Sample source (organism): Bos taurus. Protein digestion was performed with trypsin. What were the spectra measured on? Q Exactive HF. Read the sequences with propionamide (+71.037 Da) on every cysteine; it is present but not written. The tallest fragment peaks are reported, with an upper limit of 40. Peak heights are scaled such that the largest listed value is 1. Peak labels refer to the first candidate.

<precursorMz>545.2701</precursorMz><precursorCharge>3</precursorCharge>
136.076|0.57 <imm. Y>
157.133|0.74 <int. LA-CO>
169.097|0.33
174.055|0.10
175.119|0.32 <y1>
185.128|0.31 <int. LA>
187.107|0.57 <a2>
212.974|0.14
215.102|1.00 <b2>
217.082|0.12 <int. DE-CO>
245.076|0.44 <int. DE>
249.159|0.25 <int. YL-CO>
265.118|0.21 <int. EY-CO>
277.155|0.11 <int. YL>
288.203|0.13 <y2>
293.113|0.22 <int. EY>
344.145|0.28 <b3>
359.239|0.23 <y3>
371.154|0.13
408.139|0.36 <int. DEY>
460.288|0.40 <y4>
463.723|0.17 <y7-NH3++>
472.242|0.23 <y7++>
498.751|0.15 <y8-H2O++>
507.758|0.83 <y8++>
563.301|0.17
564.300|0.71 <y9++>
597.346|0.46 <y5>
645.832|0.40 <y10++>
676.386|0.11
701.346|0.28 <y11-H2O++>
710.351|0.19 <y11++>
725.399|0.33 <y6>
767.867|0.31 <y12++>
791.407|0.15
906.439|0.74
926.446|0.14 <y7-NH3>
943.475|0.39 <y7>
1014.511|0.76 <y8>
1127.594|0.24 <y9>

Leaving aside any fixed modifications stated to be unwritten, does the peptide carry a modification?
Yes, modified as follows: dioxidation on W7.

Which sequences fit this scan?
#1 VDEYLAW(diox)QHTALR, 90%